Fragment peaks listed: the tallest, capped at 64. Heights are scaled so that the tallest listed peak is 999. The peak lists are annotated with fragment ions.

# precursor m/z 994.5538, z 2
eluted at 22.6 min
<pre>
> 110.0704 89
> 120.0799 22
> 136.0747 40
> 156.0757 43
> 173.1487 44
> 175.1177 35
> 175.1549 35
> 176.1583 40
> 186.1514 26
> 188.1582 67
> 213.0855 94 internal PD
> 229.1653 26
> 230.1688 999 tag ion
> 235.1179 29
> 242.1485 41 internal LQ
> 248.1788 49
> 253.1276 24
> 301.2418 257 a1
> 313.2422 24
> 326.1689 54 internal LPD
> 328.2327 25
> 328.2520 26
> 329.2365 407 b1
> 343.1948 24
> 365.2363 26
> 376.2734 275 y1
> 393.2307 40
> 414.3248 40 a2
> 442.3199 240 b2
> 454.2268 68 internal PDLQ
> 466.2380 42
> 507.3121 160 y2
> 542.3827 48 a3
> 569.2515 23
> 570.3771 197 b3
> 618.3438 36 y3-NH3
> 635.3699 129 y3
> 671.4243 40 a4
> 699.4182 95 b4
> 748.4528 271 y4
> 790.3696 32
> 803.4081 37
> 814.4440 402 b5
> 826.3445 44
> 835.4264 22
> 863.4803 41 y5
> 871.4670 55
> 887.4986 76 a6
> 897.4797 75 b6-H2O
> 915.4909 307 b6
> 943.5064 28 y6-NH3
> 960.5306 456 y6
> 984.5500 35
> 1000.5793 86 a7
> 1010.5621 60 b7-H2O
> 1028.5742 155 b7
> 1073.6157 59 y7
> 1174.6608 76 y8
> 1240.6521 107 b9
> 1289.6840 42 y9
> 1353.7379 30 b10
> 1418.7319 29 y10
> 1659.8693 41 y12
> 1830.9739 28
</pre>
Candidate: (tmt)-VLQEDTLPDLQMK(tmt) (high)
PTMs: a TMT 6/10/11-plex tag on the N-terminus and a TMT 6/10/11-plex tag on K13 | Elemental formula: C82[13C]8H152N18[15N]2O27S | Theoretical neutral mass: 1987.1066 Da | Mass error: -6.8 ppm | Matched intensity: 84% | Backbone bonds with an ion: 12 of 12 | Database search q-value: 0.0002 | Precursor neutral mass: 1987.093 Da

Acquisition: Digestion enzyme: trypsin. Fragmentation was done with HCD.